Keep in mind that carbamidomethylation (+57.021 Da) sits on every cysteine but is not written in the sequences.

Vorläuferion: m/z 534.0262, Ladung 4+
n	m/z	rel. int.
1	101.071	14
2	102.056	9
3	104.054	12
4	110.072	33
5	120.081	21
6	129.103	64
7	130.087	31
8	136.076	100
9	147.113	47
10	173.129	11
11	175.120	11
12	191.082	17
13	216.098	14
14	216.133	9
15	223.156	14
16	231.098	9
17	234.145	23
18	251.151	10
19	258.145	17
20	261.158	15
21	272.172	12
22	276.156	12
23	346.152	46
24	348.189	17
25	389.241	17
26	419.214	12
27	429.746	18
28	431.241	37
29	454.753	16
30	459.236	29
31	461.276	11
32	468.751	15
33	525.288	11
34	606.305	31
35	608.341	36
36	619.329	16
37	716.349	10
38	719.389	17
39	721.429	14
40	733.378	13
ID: LGQSGKEHVLSTYNTELEK [fairly high, 90%]
Calculated mass: 2132.0750 Da; Backbone bonds with an ion: 8 of 18; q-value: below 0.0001; Measured neutral mass: 2132.076 Da; Order not shown by the fragments: L1-H8, S11-Y13, T15-E16
Peak identities: {"y1": 147.113, "y2": 276.156, "y3": 389.241, "y5": 619.329, "y6": 733.378, "b8^2+": 419.214, "b9^2+": 468.751, "b10^2+": 525.288, "y1-18": 129.103, "y1-17": 130.087, "y2-18": 258.145, "y6-17": 716.349, "imm Q": 101.071, "imm E": 102.056, "imm H": 110.072, "imm Y": 136.076}

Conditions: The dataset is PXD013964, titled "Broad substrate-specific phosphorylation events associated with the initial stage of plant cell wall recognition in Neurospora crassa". The analysed material came from Neurospora crassa. Sample conditions: strain: FGSC 2489; genotype: wild type; medium: Vogel's salts, pre-grown on 2% sucrose; treatment: D-galacturonic acid + L-rhamnose; dose: 1 mM each; time: 2 minute. Proteins were proteolysed with trypsin. Measurements were performed with Q Exactive as the instrument.